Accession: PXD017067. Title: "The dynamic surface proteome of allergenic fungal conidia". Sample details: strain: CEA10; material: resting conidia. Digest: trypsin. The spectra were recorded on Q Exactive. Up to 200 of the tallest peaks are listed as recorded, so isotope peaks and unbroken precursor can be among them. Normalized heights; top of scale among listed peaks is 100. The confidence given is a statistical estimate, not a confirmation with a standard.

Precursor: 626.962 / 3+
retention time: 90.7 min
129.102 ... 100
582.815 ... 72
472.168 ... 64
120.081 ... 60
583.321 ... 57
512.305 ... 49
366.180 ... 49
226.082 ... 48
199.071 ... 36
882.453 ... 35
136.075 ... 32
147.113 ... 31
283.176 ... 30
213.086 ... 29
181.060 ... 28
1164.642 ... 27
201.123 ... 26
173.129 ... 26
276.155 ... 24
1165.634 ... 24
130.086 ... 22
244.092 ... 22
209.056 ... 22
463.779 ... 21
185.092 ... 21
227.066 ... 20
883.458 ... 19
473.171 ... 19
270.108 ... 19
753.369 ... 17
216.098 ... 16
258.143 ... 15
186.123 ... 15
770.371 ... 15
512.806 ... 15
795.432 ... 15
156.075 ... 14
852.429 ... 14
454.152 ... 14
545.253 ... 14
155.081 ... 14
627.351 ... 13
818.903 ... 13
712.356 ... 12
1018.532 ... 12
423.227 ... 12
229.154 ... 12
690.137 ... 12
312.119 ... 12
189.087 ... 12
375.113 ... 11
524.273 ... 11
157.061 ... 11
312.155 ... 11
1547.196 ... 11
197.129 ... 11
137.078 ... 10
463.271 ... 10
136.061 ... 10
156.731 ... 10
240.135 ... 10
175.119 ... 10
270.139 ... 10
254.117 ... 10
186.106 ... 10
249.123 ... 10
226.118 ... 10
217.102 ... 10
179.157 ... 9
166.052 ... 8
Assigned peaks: 120.08 = imm(F), 129.10 = y1-H2O, 130.09 = y1-NH3, 147.11 = y1, 216.10 = a2, 226.08 = b2-H2O, 227.07 = b2-NH3, 244.09 = b2, 258.14 = y2-H2O, 270.11 = int(PDG), 276.16 = y2, 283.18 = int(PGK), 375.11 = int(DGSD), 423.23 = y3, 472.17 = int(PDGSD), 473.17 = int(PDGSD) M+1, 524.27 = y4, 582.82 = y11 2+, 583.32 = y11 2+ M+1, 712.36 = y14 2+, 795.43 = y7, 882.45 = y8, 883.46 = y8 M+1, 1164.64 = y11
Top hit: ENPDGSDPGKSGTLTFEK
Confidence: 99%
Not ruled out: none in contention
Modifications: none | Calculated monoisotopic mass: 1877.8643 Da | Share of listed intensity explained: 50% | Bond coverage: 9 of 17 | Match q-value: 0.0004 | From protein: chitinase (AFUA_3G07160, A4D9F7) | Position in protein: 269-286 | Neutral mass: 1877.864 Da | Specificity: one end was not made by the enzyme | Order taken from the database: E1-N2, P3-D4, G5-D7, P8-K10, G12-L14